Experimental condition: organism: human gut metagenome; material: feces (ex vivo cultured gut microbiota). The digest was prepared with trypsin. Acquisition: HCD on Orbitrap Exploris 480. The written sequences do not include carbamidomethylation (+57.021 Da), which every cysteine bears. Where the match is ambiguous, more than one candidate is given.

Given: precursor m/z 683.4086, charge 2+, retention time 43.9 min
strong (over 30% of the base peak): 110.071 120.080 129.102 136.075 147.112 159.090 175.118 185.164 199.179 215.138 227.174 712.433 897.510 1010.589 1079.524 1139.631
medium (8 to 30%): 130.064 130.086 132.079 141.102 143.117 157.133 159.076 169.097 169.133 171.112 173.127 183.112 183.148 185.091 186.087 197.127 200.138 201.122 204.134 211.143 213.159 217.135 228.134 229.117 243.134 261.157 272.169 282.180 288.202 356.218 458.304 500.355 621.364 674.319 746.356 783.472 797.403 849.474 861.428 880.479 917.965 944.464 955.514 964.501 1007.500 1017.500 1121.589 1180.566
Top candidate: LLELNAPDIIVR (very high)
PTMs: none
Precursor mass error: -0.1 ppm
Intensity explained: 26%
Bond coverage: 7 of 11
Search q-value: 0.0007
Precursor neutral mass: 1364.803 Da
Order taken from the database: P7-D8, I9-V11
Explained peaks:
- y1, 175.118
- a2, 199.179
- b2, 227.174
- b3, 356.218
- y4, 500.355
- y6, 712.433
- y7, 783.472
- y8-NH3, 880.479
- y8, 897.510
- y9, 1010.589
- y10, 1139.631
Likely interfering peptide: WTDDDLYGIIR (2+, m/z 683.84): y2 288.202, y4 458.304, y5 621.364, y7 849.474, y8 964.501, y9 1079.524